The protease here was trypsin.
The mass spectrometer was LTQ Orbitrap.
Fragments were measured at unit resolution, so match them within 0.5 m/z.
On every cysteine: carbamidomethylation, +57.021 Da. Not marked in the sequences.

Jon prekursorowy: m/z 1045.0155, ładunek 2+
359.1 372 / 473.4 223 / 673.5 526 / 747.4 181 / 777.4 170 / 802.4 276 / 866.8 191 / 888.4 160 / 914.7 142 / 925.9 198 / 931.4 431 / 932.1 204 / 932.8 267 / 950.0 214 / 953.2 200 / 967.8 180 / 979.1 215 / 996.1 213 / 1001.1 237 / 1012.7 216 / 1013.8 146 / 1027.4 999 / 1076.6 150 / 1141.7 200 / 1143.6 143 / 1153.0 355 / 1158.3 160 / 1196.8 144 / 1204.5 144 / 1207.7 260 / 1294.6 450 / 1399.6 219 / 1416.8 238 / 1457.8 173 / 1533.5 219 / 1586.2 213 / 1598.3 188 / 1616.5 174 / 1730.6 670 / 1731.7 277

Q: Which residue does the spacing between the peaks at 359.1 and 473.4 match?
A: Taking the difference yields 114.3, in agreement with asparagine (N), residue mass 114.0.

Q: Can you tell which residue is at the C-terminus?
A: R, that is, arginine.

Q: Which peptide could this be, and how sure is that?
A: VFSGLQYSYLEESINPSR
Estimated probability: 99%
Alternative assignments: nothing close

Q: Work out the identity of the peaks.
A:
- 359.1: y3
- 473.4: y4
- 673.5: y6
- 802.4: y7
- 931.4: y8
- 1207.7: y10
- 1294.6: y11
- 1457.8: y12
- 1416.8: b12
- 1730.6: b15
- 777.4: b7-H2O
- 1027.4: b9-H2O
- 1141.7: b10-NH3
- 1399.6: b12-NH3
- 1731.7: b15+i

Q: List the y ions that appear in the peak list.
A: y3, y4, y6, y7, y8, y10, y11 and y12.

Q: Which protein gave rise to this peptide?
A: PIROGI, putative, expressed (LOC_Os03g05020, Q10RW4), residues 1041 to 1058; the same sequence is also encoded elsewhere (other genes: 1).

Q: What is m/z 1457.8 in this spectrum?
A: The annotation at m/z 1457.8 is y12, which stands for the last 12 residues (YSYLEESINPSR), charge 1+.